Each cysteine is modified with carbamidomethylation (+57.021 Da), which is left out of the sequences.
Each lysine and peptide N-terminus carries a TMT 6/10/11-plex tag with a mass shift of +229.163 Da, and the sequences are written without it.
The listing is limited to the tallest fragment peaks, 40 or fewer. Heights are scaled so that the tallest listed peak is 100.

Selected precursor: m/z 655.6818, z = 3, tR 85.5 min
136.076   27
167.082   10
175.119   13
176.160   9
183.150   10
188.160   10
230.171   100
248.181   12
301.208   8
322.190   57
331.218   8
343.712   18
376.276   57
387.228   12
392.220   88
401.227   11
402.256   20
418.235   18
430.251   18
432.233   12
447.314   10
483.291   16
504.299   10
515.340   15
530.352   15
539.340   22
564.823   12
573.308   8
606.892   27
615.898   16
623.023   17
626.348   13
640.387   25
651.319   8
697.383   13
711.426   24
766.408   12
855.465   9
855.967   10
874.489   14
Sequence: AEGRAS[+79.9663]PLYATYK - 0.99
Chemical formula: C80[13C]8H140N19[15N]2O27P | Matched intensity: 62% | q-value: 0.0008 | Source protein: Brain-enriched guanylate kinase-associated protein (Begain, Q68EF6) | Protein positions: 468-480 | Species: Mus musculus | Residues whose order the peaks leave open: G3-R4, A5-L8
Labelled peaks: 136.076 [imm(Y)], 230.171 [tag ion], 301.208 [b1], 322.190 [b4++], 376.276 [y1], 392.220 [b6-H3PO4++], 402.256 [a2], 430.251 [b2], 539.340 [y2], 623.023 [parent-H3PO4+++], 626.348 [b4-NH3], 640.387 [y3], 697.383 [b5-NH3], 711.426 [y4], 874.489 [y5]

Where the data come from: The sample under study is from Mus musculus. The sample: material: cultured cortical neurons; time: 14-15 days in vitro; medium: Basal Medium Eagle with B-27, FBS, glucose, L-glutamine; extract: phosphopeptide enrichment; mixed conditions: control vector (channels 126-128C) and Slk knockdown shRNA (channels 129N-131). Enzyme: trypsin. For these measurements the instrument was Q Exactive and fragmentation was done by HCD.